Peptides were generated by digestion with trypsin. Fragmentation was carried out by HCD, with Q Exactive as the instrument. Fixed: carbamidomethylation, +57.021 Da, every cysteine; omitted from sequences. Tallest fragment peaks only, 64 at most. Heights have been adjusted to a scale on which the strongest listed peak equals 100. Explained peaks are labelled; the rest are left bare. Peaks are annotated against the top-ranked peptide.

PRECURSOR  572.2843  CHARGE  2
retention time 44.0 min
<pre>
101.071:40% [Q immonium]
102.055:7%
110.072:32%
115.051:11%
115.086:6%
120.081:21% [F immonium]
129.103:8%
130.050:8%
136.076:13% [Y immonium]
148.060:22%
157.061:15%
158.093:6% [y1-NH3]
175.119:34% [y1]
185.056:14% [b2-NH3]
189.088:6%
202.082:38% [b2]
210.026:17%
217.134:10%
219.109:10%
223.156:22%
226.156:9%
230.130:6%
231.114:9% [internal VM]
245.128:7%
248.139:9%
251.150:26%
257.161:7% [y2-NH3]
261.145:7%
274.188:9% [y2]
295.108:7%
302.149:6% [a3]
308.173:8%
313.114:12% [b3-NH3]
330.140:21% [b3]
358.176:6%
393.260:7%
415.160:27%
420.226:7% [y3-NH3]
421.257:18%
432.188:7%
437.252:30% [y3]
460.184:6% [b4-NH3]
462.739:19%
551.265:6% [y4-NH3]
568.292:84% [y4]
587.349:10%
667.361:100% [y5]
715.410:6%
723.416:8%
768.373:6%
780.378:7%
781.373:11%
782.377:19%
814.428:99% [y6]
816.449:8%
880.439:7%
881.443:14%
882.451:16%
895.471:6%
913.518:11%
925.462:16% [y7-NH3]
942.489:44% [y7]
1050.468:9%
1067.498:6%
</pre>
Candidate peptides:
* SNQFVMYVR, probability 99%
Mass error: -0.2 ppm | Share of listed intensity explained: 56% | Bonds covered: 7 of 8 | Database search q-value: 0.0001 | Neutral mass: 1142.554 Da